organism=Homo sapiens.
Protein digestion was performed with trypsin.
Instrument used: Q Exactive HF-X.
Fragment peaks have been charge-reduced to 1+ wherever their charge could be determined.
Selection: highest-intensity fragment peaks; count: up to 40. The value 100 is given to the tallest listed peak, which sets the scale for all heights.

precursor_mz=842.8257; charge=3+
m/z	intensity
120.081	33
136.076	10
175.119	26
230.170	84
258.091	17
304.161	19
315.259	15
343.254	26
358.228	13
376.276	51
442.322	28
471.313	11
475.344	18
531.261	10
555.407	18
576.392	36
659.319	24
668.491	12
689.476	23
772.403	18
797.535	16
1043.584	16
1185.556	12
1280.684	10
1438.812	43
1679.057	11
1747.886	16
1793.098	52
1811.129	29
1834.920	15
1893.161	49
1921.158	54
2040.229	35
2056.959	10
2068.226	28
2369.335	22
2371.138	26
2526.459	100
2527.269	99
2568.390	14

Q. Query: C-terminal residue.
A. Lysine (K)

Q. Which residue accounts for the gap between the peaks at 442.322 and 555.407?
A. They sit 113.085 apart, and that matches leucine or isoleucine (L/I) (residue mass 113.084).

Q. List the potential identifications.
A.
- (tmt)-IVILEYQPSK(tmt)NMFEK(tmt) [very strong]

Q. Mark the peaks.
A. 120.081 F immonium | 136.076 Y immonium | 230.170 tag ion | 315.259 a1 | 343.254 b1 | 376.276 y1 | 442.322 b2 | 555.407 b3 | 668.491 b4 | 797.535 b5 | 1438.812 y8 | 2526.459 parent

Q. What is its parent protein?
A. Splicing factor 3B subunit 3 (SF3B3, Q15393), residues 87 to 101.